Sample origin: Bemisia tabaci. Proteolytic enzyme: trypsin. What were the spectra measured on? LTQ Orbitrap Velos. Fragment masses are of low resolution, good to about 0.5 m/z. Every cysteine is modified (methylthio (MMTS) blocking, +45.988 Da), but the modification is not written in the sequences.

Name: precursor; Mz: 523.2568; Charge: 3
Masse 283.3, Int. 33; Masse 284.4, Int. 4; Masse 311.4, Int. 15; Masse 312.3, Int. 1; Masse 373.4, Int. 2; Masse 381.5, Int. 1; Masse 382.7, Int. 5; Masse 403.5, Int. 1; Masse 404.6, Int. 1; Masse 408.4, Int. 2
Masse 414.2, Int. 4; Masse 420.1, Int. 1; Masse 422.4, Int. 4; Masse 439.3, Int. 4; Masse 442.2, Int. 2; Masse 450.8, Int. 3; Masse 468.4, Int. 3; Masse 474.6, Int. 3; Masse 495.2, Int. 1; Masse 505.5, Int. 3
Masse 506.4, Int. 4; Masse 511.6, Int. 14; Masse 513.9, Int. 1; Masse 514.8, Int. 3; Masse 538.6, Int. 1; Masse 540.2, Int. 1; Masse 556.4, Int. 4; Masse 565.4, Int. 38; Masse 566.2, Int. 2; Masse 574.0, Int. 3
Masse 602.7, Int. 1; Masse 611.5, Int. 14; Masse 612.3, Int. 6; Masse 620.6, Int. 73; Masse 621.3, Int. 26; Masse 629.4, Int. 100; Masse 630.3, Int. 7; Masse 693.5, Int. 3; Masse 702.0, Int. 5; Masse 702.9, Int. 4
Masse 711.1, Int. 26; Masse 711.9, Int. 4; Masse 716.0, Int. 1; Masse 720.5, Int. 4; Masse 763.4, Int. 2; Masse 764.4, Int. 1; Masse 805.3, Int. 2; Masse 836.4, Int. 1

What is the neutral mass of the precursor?
1566.749 Da [(m/z − 1.00728) × 3].

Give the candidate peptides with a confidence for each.
1. FYQTQHPEDFKK (99%)

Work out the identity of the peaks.
y3 422.4; y6 763.4; y7^2 450.8; y8^2 514.8; y9^2 565.4; y10^2 629.4; y11^2 711.1; b2 311.4; b3 439.3; b6 805.3; b9^2 574.0; y10-H2O^2 620.6; a2 283.3; y6 13C 764.4

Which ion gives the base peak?
m/z 629.4 is y10^2: the last 10 residues (QTQHPEDFKK), charge 2+.

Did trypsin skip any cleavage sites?
The enzyme failed to cut after K11, giving a count of 1.